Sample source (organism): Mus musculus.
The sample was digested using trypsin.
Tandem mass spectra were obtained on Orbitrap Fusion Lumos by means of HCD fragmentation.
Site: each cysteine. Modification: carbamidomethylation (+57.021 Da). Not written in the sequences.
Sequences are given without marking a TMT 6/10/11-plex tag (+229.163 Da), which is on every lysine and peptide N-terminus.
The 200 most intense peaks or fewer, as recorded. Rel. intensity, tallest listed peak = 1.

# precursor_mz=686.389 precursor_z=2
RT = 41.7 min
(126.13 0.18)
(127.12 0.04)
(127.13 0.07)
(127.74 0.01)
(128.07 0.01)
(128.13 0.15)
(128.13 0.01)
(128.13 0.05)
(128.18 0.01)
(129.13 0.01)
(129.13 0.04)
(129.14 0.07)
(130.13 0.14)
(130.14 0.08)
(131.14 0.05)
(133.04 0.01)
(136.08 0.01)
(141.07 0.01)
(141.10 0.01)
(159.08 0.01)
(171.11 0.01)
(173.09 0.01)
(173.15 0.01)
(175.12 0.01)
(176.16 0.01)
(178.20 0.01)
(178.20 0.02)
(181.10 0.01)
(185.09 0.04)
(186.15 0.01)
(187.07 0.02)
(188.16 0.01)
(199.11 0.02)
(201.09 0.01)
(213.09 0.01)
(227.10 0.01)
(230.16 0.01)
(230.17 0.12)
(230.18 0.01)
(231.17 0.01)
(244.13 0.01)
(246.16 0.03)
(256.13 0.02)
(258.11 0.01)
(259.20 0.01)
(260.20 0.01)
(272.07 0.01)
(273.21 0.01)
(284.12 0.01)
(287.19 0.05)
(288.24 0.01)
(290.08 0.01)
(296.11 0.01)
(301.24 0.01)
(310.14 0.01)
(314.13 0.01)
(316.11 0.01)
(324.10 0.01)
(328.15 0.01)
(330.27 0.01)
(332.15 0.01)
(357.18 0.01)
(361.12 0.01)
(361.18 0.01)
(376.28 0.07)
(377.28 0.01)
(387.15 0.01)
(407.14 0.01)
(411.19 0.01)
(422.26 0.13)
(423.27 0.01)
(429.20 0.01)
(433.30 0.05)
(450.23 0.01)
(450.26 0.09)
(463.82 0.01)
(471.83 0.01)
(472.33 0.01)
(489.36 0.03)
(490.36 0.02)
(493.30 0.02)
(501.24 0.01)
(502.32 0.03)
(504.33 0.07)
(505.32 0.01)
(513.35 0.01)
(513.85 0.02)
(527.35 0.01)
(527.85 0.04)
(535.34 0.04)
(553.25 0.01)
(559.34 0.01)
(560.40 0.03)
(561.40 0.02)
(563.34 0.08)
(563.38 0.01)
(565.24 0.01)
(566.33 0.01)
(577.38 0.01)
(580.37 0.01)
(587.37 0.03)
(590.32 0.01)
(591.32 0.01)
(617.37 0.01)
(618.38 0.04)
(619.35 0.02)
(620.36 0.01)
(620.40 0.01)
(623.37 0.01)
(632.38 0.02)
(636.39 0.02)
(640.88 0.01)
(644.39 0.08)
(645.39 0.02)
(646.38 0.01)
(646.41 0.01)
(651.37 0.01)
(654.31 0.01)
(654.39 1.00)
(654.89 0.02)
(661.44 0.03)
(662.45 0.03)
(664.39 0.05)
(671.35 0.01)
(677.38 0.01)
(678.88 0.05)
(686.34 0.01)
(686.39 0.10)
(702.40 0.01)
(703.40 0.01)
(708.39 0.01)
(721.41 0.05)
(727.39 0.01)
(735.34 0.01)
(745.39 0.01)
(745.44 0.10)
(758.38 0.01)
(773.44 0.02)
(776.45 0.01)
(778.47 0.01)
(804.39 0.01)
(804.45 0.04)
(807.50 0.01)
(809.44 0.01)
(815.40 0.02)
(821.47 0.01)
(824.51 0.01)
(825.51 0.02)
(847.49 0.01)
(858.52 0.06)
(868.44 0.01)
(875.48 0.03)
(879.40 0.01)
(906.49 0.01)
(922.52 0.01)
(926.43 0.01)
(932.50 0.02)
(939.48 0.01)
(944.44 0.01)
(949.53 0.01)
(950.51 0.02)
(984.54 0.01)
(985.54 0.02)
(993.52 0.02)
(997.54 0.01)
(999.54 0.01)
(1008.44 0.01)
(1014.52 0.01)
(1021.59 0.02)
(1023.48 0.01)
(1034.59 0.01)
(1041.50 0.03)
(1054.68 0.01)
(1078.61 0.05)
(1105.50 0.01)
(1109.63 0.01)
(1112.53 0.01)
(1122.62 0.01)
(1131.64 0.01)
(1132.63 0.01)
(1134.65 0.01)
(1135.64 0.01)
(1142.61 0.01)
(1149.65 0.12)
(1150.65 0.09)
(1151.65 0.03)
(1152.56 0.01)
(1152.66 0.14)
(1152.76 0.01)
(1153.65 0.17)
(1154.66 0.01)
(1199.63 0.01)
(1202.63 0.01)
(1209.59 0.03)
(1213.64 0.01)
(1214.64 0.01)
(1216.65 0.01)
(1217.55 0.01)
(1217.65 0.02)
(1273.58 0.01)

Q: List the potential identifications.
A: GYLTGM(+15.99)AGK 0.99

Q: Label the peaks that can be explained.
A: 126.13 tag reporter, 127.12 tag reporter, 127.13 tag reporter, 128.13 tag reporter, 128.13 tag reporter, 128.13 tag reporter, 129.13 tag reporter, 129.13 tag reporter, 129.14 tag reporter, 130.13 tag reporter, 130.14 tag reporter, 131.14 tag reporter, 136.08 Imm-Y, 230.17 cleaved tag, 231.17 cleaved tag iso1, 259.20 a1, 287.19 b1, 376.28 y1, 377.28 y1 iso1, 422.26 a2, 423.27 a2 iso1, 433.30 y2, 450.26 b2, 504.33 y3, 535.34 a3, 563.34 b3, 587.37 y4-CH4SO, 636.39 a4, 644.39 y5-CH4SO, 646.38 b4-H2O, 651.37 y4, 654.39 precursor-CH4SO²⁺, 654.89 precursor-CH4SO²⁺ iso1, 664.39 b4, 677.38 precursor-H2O²⁺, 686.39 precursor²⁺, 708.39 y5, 721.41 b5, 745.44 y6-CH4SO, 804.45 b6-CH4SO, 809.44 y6, 858.52 y7-CH4SO, 868.44 b6, 875.48 b7-CH4SO, 922.52 y7, 932.50 b8-CH4SO, 939.48 b7, 1021.59 y8-CH4SO

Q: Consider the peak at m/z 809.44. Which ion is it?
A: m/z 809.44 corresponds to y6, i.e. the last 6 residues (TGMAGK), charge 1+.